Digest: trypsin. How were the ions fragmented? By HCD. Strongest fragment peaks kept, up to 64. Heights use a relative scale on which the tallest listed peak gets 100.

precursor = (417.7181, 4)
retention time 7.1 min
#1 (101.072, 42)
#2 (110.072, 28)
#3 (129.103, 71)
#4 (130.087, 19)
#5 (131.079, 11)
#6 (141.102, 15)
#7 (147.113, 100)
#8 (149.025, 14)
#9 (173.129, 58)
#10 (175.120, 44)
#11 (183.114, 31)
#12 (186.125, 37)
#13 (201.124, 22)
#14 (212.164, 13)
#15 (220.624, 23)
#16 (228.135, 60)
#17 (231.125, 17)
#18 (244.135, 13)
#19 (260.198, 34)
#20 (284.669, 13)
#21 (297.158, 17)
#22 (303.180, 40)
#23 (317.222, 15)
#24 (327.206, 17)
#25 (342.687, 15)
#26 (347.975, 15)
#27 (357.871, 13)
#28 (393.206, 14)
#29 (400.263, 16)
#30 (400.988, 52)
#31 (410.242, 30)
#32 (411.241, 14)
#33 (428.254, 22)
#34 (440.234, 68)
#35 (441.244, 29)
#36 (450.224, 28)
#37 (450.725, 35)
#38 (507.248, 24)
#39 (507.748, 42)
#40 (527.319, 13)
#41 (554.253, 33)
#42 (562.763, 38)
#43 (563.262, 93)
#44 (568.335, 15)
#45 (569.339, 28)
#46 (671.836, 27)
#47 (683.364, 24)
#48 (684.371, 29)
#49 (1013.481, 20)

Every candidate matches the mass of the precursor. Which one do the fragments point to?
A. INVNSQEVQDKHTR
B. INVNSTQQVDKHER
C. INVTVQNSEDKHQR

C, i.e. INVTVQNSEDKHQR.

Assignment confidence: firm
Fragment assignments:
y(3): 440.234
b(2): 228.135
y(1): 175.120
Q immonium: 101.072
y(2): 303.180
y(9)-NH3++: 562.763
b(4)-H2O: 410.242
y(7)++: 450.224
H immonium: 110.072
y(8)++: 507.248
y(5): 683.364
y(3)++: 220.624
b(4): 428.254
y(8): 1013.481
b(3): 327.206
y(4): 568.335
y(4)++: 284.669
b(5): 527.319